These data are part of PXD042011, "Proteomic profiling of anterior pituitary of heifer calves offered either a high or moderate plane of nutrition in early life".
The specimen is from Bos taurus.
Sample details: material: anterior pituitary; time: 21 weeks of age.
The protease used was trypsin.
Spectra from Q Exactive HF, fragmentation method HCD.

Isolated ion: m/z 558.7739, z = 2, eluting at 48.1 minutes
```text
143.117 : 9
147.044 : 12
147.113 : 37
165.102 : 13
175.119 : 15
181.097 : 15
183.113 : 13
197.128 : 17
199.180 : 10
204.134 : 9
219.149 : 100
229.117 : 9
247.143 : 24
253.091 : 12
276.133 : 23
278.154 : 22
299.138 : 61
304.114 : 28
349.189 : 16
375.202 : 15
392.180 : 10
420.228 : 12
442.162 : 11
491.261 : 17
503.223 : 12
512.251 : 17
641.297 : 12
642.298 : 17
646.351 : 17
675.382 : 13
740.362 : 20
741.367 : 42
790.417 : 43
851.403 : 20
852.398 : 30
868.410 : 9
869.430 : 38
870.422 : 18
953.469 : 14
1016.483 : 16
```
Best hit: YYDAIAC(cam)LK
Probability correct: 99%
Mods: carbamidomethylation on C7
Formula: C51H77N11O15S
Calculated monoisotopic mass: 1115.5321 Da
Precursor mass error: +1.0 ppm
Bond coverage: 6 of 8
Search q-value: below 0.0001
Taxon: Bos taurus
Neutral mass: 1115.533 Da
Peak annotations: 147.11 [y1] | 420.23 [y3] | 491.26 [y4] | 675.38 [y6] | 790.42 [y7] | 953.47 [y8] | 442.16 [b3] | 299.14 [a2]
Likely interfering peptide: VFQVEYAMK, charge 2, m/z 557.78; its peaks: 247.14 [b2] | 278.15 [y2] | 349.19 [y3] | 375.20 [b3] | 512.25 [y4] | 641.30 [y5] | 740.36 [y6]